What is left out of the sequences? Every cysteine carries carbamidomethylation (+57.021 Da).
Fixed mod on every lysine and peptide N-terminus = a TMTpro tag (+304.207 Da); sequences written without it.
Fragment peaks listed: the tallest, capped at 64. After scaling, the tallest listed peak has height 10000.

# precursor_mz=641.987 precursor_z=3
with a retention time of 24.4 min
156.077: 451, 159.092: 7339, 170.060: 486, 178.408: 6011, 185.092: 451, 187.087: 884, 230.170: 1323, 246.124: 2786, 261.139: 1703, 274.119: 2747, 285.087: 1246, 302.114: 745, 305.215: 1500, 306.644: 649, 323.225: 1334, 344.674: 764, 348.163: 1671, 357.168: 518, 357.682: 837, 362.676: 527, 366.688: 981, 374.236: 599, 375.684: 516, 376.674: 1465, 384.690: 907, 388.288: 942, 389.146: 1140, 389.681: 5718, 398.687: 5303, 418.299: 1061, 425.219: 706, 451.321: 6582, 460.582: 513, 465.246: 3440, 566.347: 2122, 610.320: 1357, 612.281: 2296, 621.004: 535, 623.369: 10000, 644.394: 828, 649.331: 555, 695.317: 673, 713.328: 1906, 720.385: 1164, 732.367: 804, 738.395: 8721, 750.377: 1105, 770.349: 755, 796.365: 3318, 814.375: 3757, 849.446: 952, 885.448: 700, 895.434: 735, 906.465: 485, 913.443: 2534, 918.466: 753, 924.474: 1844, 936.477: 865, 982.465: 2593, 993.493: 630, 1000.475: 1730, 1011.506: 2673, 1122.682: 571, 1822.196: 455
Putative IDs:
  CM[Oxidation]TTVSWDGDK: 99%
Formula: C69[13C]14H132N16[15N]4O27S2
Calculated mass: 1922.9363 Da
Explained intensity: 64%
Bonds covered: 10 of 10
Protein's organism: Homo sapiens
Neutral mass: 1922.939 Da
Stretches of unproven order: none
Fragment ions: y_3 (623.369) | y_4 (738.395) | imm W (159.092) | y_1 (451.321) | b_4 (814.375) | b_1 (465.246) | b_4-18 (796.365) | internal SW-28 (246.124) | internal SW (274.119) | y_6 (1011.506) | b_6-18 (982.465) | b_5 (913.443) | b_2 (612.281) | y_2 (566.347) | b_3 (713.328) | y_5 (924.474) | b_6 (1000.475) | cleaved tag (305.215) | y_4-18 (720.385) | internal SWD (389.146) | b_4-64 (750.377) | b_5-64 (849.446) | b_6-64 (936.477) | internal WD (302.114) | b_5-18 (895.434) | a_5 (885.448) | b_3-18 (695.317) | y_6-18 (993.493) | b_3-64 (649.331) | y_5-18 (906.465)

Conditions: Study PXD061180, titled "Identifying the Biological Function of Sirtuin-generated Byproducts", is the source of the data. organism=Homo sapiens. Sample conditions: strain: HCT116; material: cell lysate; extract: soluble fraction after 48-58 °C heat gradient; multiplexed treatments: water control, O-acetyl-ADP-ribose, ADP-ribose, nicotinamide, NAD, AMP (1 mM each). Digested with trypsin. Acquisition: HCD on Orbitrap Fusion Lumos.